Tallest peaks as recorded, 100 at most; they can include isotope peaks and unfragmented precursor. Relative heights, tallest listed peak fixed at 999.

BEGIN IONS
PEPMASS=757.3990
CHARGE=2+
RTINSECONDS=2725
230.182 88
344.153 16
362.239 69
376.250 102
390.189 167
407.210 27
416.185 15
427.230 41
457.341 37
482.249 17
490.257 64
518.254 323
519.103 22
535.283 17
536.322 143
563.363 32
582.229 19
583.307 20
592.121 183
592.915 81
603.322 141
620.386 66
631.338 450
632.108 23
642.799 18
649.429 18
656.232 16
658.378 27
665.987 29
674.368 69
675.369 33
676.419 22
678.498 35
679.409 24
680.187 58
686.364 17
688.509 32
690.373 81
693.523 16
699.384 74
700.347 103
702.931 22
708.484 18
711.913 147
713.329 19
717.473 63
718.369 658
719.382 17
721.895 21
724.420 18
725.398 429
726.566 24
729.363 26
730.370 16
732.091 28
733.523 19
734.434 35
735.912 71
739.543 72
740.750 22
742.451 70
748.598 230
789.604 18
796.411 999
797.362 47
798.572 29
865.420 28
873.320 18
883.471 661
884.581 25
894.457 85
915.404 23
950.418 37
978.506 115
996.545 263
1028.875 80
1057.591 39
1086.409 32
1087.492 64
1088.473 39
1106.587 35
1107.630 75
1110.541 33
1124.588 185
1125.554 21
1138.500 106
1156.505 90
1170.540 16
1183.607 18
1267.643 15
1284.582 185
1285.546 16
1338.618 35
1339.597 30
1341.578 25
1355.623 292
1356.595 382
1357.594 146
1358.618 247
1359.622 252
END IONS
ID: [+229.1629]-C[+57.0215]QLSPYC[+57.0215]K[+229.1629]
Reliability: 99%
Calculated monoisotopic mass: 1512.7835 Da; Mass error: -0.0 ppm; Bond coverage: 7 of 7; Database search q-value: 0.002; Protein: Protocadherin Fat 1 (FAT1, Q14517); Measured neutral mass: 1512.783 Da; Stretches of unproven order: none
Ion assignments: y2 = 536.32, y3 = 699.38, y4 = 796.41, y5 = 883.47, y6 = 996.55, y7 = 1124.59, b1 = 390.19, b2 = 518.25, b3 = 631.34, b4 = 718.37, b6 = 978.51, b7 = 1138.50, y5-H2O = 865.42, y7-H2O = 1106.59, b4-H2O = 700.35, a2 = 490.26, a3 = 603.32, a4 = 690.37, b4 isotope = 719.38

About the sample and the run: Origin (species): Homo sapiens. Proteins were proteolysed with trypsin. Recorded with CID fragmentation (instrument: Orbitrap Fusion Lumos).